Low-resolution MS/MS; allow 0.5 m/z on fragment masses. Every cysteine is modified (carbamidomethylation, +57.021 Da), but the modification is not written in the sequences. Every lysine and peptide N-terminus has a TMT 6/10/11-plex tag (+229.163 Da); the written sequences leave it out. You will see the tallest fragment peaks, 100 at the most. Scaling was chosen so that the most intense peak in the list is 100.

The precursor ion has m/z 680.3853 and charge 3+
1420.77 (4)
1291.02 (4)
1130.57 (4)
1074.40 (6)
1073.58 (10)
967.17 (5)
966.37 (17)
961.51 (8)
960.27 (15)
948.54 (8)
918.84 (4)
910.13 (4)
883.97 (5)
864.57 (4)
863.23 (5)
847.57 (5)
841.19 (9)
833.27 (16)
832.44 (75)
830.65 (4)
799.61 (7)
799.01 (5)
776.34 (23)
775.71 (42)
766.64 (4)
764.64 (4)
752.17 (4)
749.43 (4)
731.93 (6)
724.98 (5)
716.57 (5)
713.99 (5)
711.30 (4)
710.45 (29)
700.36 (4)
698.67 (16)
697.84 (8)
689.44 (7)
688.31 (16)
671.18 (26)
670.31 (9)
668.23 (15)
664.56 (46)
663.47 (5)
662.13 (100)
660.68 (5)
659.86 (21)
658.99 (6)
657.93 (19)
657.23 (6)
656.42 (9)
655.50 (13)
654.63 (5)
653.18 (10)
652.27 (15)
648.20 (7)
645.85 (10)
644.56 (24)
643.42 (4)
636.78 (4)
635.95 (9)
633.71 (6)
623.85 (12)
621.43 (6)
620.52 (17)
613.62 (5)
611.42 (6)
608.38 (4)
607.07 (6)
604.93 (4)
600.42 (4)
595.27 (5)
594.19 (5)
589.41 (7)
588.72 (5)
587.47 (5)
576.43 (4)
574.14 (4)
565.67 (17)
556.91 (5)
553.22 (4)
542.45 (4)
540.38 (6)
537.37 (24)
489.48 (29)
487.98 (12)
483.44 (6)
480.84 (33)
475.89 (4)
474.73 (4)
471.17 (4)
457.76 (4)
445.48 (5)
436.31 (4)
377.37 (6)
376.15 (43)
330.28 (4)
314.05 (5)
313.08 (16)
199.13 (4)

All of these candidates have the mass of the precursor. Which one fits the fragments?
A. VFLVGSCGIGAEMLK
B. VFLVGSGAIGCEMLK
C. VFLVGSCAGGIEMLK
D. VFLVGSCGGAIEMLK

B = VFLVGSGAIGCEMLK. Matched fragment ions of the b and y series: 10 for A, 16 for B, 10 for C and 10 for D.

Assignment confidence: 0.99
Annotation: y1 376.15; y4 749.43; y6 966.37; y7^2 540.38; b3 589.41; b4 688.31; b8^2 480.84; b9 1073.58; b9^2 537.37; b10 1130.57; b10^2 565.67; b11^2 645.85; b12^2 710.45; b13^2 775.71; b4-H2O 670.31; b6 or b14^2 832.44; b4 isotope 689.44; b9 isotope 1074.40